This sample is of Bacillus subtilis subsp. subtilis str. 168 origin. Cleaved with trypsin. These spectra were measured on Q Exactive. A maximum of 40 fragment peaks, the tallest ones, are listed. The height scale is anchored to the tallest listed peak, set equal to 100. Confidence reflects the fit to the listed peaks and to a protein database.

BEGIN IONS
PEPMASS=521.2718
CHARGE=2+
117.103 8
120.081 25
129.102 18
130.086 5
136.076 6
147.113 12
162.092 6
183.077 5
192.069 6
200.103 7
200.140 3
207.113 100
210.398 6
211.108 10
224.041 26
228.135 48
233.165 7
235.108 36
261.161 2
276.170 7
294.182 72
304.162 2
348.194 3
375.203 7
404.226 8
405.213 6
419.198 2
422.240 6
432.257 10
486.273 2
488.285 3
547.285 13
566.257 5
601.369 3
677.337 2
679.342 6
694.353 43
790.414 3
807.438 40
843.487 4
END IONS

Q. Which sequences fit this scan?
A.
1. SFLFDREK | secure

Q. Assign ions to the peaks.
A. 120.08 is F immonium | 129.10 is y1-H2O | 130.09 is y1-NH3 | 147.11 is y1 | 207.11 is a2 | 233.17 is internal FL-CO | 235.11 is b2 | 261.16 is internal FL | 348.19 is b3 | 404.23 is y6++ | 432.26 is y3 | 547.29 is y4 | 694.35 is y5 | 790.41 is y6-NH3 | 807.44 is y6

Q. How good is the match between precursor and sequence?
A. By calculation the m/z is 521.2718, which means an error of 0.0 ppm.

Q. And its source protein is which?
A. UPF0354 protein YtpQ (ytpQ, O34496), residues 22 to 29.